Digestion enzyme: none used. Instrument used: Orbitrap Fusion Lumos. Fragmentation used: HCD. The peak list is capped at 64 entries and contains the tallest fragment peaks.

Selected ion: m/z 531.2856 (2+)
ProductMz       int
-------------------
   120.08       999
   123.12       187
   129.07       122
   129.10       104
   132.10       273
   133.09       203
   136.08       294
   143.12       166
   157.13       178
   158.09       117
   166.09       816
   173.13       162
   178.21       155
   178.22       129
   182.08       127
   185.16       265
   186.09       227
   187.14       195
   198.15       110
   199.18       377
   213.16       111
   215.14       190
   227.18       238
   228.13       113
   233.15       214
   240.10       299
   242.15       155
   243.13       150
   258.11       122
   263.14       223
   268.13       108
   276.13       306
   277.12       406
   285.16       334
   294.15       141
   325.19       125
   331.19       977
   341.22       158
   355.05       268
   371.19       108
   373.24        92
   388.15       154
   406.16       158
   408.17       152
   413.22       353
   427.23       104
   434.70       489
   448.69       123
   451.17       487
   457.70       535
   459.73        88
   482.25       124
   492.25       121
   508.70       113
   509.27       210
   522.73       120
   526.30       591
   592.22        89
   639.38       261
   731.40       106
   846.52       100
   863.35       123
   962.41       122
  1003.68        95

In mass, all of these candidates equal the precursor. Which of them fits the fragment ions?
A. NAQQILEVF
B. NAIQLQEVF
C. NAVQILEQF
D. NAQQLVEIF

Best fit: C

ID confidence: 99%
Fragment ions: y1 (166.09), y2 (294.15), b2 (186.09), b3 (285.16), b4 (413.22), b5 (526.30), b6 (639.38), y2-H2O (276.13), y2-NH3 (277.12), y3-NH3 (406.16), b3-NH3 (268.13), b5-NH3 (509.27), a2 (158.09), VQI internal (341.22), LEQ internal (371.19), imm F (120.08)